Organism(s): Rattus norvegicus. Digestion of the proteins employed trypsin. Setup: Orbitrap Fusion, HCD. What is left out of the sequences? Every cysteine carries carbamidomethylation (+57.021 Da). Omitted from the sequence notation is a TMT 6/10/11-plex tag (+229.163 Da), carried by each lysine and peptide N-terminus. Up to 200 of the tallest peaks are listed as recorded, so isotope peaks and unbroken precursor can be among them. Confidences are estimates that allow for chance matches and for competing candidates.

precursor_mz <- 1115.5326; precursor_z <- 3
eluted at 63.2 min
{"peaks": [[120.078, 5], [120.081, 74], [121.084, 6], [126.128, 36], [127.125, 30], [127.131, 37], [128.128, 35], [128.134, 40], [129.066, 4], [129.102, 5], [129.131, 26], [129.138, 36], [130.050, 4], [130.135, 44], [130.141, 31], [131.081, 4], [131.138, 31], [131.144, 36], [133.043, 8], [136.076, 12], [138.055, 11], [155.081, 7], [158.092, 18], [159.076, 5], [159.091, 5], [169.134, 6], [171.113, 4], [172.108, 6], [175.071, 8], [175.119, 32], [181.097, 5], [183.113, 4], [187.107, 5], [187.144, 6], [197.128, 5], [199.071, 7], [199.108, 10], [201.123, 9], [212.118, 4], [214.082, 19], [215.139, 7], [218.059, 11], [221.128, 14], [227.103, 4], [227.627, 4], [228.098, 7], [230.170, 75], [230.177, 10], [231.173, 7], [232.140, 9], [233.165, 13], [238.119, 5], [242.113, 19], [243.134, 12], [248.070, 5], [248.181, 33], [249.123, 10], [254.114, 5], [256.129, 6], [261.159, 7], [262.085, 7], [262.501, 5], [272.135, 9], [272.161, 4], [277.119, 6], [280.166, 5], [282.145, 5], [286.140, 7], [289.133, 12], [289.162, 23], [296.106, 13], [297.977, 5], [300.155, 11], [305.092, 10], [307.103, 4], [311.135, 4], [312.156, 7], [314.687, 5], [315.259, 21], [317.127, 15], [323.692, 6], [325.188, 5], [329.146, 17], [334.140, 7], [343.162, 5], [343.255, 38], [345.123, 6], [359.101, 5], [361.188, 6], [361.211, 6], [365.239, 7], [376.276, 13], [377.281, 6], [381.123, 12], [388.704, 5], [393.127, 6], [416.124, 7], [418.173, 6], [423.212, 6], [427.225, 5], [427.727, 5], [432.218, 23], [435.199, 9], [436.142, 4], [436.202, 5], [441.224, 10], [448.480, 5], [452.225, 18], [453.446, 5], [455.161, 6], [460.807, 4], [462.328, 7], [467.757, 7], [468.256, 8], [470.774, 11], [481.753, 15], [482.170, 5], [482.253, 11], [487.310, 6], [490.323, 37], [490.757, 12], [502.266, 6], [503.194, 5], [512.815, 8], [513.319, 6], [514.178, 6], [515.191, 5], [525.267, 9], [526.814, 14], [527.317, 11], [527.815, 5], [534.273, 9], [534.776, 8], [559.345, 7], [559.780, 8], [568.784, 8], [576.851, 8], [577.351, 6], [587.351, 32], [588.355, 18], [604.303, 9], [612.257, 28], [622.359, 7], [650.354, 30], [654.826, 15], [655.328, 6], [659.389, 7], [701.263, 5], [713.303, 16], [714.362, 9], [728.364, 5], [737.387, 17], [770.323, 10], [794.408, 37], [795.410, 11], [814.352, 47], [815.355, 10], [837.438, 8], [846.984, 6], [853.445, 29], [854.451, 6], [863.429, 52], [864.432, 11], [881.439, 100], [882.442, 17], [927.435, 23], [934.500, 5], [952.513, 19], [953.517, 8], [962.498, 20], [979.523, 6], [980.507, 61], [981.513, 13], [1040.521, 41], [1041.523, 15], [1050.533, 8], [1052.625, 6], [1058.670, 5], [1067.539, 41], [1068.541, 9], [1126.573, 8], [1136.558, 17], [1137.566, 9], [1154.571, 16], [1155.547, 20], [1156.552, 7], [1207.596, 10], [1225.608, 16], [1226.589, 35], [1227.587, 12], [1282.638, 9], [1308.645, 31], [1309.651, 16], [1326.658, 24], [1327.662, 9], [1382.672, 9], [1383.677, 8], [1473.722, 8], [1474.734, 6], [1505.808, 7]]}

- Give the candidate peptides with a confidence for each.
  * LFCSGSVSSATFLESCGVADLITTCYGGR, probability 99%

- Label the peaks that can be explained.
  175.119,y_1
232.140,y_2
289.162,y_3
452.225,y_4
612.257,y_5
713.303,y_6
814.352,y_7
927.435,y_8
1040.521,y_9
1155.547,y_10
1226.589,y_11
1382.672,y_13
343.255,b_1
490.323,b_2
650.354,b_3
737.387,b_4
794.408,b_5
881.439,b_6
980.507,b_7
1067.539,b_8
1154.571,b_9
1225.608,b_10
1326.658,b_11
1473.722,b_12
158.092,y_1-NH3
272.135,y_3-NH3
435.199,y_4-NH3
863.429,b_6-H2O
962.498,b_7-H2O
1136.558,b_9-H2O
1207.596,b_10-H2O
1308.645,b_11-H2O
315.259,a_1
462.328,a_2
622.359,a_3
853.445,a_6
952.513,a_7
1126.573,a_9
131.081,internal SA-CO
159.076,internal SA
171.113,internal VA
175.071,internal SS
187.107,internal SV
187.144,internal IT-CO
197.128,internal IT-H2O
215.139,internal IT
218.059,internal CG
221.128,internal TF-CO
233.165,internal FL-CO
243.134,internal LE
248.070,internal CS
249.123,internal TF
261.159,internal FL
262.085,internal TC
286.140,internal VAD
300.155,internal ADL
305.092,internal CSG
317.127,internal CGV
343.162,internal GVAD
381.123,internal CYG
482.170,internal TCYG
120.081,Imm-F
133.043,Imm-C(cam)
136.076,Imm-Y
230.170,whole tag
126.128,tag reporter
127.125,tag reporter
127.131,tag reporter
128.128,tag reporter
128.134,tag reporter
129.131,tag reporter
129.138,tag reporter
130.135,tag reporter
130.141,tag reporter
131.138,tag reporter
131.144,tag reporter
121.084,Imm-F isotope
231.173,whole tag isotope
436.202,y_4-NH3 isotope
795.410,b_5 isotope
815.355,y_7 isotope
854.451,a_6 isotope
864.432,b_6-H2O isotope
882.442,b_6 isotope
953.517,a_7 isotope
981.513,b_7 isotope
1041.523,y_9 isotope
1068.541,b_8 isotope
1137.566,b_9-H2O isotope
1156.552,y_10 isotope
1227.587,y_11 isotope
1309.651,b_11-H2O isotope
1327.662,b_11 isotope
1383.677,y_13 isotope
1474.734,b_12 isotope

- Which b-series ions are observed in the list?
  b1, b2, b3, b4, b5, b6, b7, b8, b9, b10, b11 and b12.